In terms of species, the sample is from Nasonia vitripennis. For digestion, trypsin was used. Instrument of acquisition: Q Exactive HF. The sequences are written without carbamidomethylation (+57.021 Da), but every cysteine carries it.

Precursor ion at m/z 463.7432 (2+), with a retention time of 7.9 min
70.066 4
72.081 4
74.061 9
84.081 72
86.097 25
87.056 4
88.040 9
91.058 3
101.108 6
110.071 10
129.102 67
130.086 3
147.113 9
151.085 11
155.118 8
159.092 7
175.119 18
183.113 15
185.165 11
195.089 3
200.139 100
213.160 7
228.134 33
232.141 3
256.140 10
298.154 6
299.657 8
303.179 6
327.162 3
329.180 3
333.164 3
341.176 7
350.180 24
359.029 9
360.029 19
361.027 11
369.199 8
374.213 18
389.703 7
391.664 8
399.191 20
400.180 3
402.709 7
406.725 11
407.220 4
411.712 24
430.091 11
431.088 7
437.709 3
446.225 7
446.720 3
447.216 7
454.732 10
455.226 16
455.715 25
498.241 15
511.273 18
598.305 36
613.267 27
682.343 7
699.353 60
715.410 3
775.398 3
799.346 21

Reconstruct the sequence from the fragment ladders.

The uncharged mass of the precursor at m/z 463.7432 (2+) is 925.472 Da.

y fragments, read from the C-terminus, starting with one water and one proton (19.018):
y1 175.119: +156.101 = R
y2 303.179: +128.060 = Q
y3 374.213: +71.034 = A
y4 511.273: +137.060 = H
y5 598.305: +87.032 = S
y6 699.353: +101.048 = T
Remainder from the last y ion to MH+: 227.13 = a gap that may be A + R, or L/I + N, or Q + V (this step gives no order)

b series, read from the N-terminus, beginning at a proton (1.007):
b2 228.134: +227.127 = a gap that may be A + R, or L/I + N, or Q + V (this step gives no order)
b3 329.180: +101.046 = T

Combined: [227.127]TSHAQR. These steps give only the mass of each gap.

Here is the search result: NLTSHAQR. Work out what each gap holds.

NL weighs 227.127, for the gap of 227.127.
Calculated mass 925.473 Da; observed 925.472 Da.

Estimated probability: 99%
Peaks accounted for: {"74.061": "imm(T)", "86.097": "imm(L/I)", "87.056": "a1", "110.071": "imm(H)", "175.119": "y1", "200.139": "a2", "228.134": "b2", "256.140": "y4++", "299.657": "y5++", "303.179": "y2", "329.180": "b3", "341.176": "y6-H2O++", "350.180": "y6++", "374.213": "y3", "399.191": "b4-NH3", "406.725": "y7++", "455.226": "p-NH3++", "511.273": "y4", "598.305": "y5", "699.353": "y6"}